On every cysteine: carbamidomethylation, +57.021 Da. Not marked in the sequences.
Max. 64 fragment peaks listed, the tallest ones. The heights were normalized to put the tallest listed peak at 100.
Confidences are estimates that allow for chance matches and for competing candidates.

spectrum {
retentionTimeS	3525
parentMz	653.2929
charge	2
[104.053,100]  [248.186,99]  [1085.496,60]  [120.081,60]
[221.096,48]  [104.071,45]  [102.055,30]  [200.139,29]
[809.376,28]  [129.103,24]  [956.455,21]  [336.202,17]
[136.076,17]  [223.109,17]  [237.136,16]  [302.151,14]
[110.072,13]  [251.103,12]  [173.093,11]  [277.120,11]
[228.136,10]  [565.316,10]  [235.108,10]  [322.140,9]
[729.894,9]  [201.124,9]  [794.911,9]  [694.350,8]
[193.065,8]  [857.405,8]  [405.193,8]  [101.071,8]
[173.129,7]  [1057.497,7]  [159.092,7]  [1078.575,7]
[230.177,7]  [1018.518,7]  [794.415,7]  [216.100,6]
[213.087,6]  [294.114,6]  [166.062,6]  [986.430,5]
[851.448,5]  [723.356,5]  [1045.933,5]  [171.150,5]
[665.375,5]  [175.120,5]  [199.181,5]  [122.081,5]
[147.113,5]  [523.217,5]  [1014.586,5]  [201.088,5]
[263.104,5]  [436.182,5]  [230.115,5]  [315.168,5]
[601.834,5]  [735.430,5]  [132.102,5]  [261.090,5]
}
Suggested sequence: VHVTQEDFEMA - 99%
Modifications: none
Formula: C56H84N14O20S
Calculated mass: 1304.5707 Da
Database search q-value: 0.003
Order taken from the database: V1-H2, T4-Q5, M10-A11
Interpreted peaks:
immonium Q 101.07
immonium E 102.06
immonium M 104.05
immonium H 110.07
immonium F 120.08
int. VT-CO 173.13
int. VT 201.12
y2 221.10
int. TQ 230.12
int. DF-CO 235.11
b2 237.14
int. EM 261.09
int. DF 263.10
int. FE 277.12
b3 336.20
b7++ 405.19
b5 565.32
b6 694.35
b7 809.38
b8 956.46
a9 1057.50
b9 1085.50

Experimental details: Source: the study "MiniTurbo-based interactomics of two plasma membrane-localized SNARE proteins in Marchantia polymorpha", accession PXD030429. Sample organism: Marchantia polymorpha. Enzyme used for proteolysis: trypsin. Fragmentation was carried out by HCD, with Q Exactive as the instrument.